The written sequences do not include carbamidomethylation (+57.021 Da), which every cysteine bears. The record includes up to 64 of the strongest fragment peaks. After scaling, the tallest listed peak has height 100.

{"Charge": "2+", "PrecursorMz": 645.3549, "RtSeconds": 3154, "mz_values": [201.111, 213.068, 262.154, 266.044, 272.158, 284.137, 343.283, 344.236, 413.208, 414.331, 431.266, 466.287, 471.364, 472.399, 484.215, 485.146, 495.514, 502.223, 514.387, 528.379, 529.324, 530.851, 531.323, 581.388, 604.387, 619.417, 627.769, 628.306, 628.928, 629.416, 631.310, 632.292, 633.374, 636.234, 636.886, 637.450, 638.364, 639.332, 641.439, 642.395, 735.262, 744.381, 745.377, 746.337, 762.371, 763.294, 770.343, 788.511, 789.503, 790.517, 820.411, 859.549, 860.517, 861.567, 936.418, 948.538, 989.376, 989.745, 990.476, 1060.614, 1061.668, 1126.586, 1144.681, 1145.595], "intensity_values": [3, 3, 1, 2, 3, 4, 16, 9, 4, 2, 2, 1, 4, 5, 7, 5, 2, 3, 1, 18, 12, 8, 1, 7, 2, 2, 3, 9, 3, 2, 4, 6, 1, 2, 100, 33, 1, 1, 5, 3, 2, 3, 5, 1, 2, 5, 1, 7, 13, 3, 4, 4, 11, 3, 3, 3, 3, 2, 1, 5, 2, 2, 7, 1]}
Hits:
  ETAEAFLGKPVK	probable, 90%
Chemical formula: C59H96N14O18; Precursor mass error: -5.8 ppm; Explained intensity: 7%; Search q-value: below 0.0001; Species: Prymnesium parvum; Precursor neutral mass: 1288.695 Da; Order not shown by the fragments: E1-E4, G8-K12
Fragment matches: y6 = 641.439, y7 +F = 788.511, y8 +A = 859.549, b5 = 502.223, b7 +FL = 762.371, b5-H2O = 484.215, b11-NH3 = 1126.586

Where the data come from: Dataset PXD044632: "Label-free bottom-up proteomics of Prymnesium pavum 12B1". The sample material stems from Prymnesium parvum. Lyophilized cells lysed in urea/SDS buffer, sonicated, reduced (DTT), alkylated (IAA), trypsin digested; nanoLC C18 (150 mm) 183-min gradient, Orbitrap Fusion positive mode, data-dependent HCD with ion-trap MS2. Sample conditions: strain: 12B1; material: lyophilized cell pellet; extract: tryptic peptides (urea/SDS lysate). Proteins were digested with trypsin. Acquisition details: instrument Orbitrap Fusion, fragmentation CID.